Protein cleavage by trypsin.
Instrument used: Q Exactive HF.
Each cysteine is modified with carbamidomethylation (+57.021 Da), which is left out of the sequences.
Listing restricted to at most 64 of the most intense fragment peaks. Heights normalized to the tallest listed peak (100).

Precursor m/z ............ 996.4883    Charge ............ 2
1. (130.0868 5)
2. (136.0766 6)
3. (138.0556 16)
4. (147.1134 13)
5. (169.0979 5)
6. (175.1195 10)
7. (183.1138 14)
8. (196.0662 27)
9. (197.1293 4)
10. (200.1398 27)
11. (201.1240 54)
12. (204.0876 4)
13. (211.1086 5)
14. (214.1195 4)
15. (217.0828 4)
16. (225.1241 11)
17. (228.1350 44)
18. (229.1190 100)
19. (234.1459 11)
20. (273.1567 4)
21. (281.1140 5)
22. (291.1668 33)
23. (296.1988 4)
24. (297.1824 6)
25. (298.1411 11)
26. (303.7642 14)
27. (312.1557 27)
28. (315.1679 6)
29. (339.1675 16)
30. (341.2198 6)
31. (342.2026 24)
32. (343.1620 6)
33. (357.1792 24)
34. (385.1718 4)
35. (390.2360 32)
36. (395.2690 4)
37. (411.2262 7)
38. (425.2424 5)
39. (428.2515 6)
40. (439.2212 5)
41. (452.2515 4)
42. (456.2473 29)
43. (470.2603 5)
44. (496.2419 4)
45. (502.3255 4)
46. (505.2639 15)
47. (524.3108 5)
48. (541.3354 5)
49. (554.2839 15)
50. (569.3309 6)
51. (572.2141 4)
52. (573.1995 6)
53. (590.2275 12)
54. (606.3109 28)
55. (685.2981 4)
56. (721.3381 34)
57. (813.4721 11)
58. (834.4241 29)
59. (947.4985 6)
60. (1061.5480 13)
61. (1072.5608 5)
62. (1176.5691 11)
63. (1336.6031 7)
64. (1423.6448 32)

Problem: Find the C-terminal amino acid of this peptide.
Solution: The residue is lysine (K).

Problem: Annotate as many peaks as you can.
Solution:
* 147.11 = y1
* 234.15 = y2
* 291.17 = y3
* 390.24 = y4
* 505.26 = y5
* 606.31 = y6
* 721.34 = y7
* 834.42 = y8
* 947.50 = y9
* 1061.55 = y10
* 1176.57 = y11
* 1336.60 = y12
* 1423.64 = y13
* 229.12 = b2
* 342.20 = b3
* 456.25 = b4
* 569.33 = b5
* 130.09 = y1-NH3
* 273.16 = y3-H2O
* 211.11 = b2-H2O
* 439.22 = b4-NH3
* 201.12 = a2
* 428.25 = a4
* 541.34 = a5
* 200.14 = internal LN-CO
* 217.08 = internal DT
* 228.14 = internal LN
* 315.17 = internal NIS
* 339.17 = internal ELN-H2O
* 341.22 = internal LNI
* 343.16 = internal DNL
* 357.18 = internal ELN
* 470.26 = internal ELNI

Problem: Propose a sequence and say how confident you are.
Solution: VELNISCDNLLDTDVGSK
ID confidence: very strong, 99%

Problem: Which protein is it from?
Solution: Copine-3 (CPNE3, A0A3Q2I5V1), residues 9 to 26.

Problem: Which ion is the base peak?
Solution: Ion b2 is the peak at m/z 229.1190: the first 2 residues (VE), charge 1+.

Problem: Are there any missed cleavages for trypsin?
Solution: There are none.